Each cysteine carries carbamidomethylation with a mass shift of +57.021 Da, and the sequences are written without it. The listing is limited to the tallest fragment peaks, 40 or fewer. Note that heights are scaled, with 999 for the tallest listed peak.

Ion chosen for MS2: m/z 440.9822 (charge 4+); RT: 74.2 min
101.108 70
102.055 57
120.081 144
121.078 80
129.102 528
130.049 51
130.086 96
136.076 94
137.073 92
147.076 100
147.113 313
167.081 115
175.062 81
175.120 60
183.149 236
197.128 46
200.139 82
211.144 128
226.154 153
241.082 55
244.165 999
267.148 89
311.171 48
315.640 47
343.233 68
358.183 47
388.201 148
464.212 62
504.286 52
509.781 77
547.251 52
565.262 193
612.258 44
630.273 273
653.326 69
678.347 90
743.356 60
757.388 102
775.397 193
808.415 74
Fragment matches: 101.108 Imm-K, 102.055 Imm-E, 129.102 y1-H2O, 130.086 y1-NH3, 136.076 Imm-Y, 147.113 y1, 183.149 int LP-CO, 200.139 b2, 211.144 int LP, 226.154 y2-H2O, 244.165 y2, 311.171 b3-H2O, 315.640 b6++, 464.212 int GYKD, 509.781 y9++, 612.258 b6-H2O, 630.273 b6, 743.356 b7, 808.415 y7
Best hit: AKEEGDLPLTGYKDPK 0.90
Mods: none; Elemental formula: C78H125N19O27; Monoisotopic mass: 1759.8992 Da; Error: +0.3 ppm; Matched intensity: 64%; Cleavages seen: 6 of 15; Source protein: 6-phosphogluconate dehydrogenase, decarboxylating (LOC112286472, A9SWZ7); Measured neutral mass: 1759.900 Da; Stretches of unproven order: A1-K2, E3-D6, P8-L9, T10-D14

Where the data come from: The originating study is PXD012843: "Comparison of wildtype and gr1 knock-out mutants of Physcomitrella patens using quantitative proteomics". Organism of origin: Physcomitrium patens. Protease for the digest: trypsin. The fragmentation method was HCD, and the measurements were made on Q Exactive.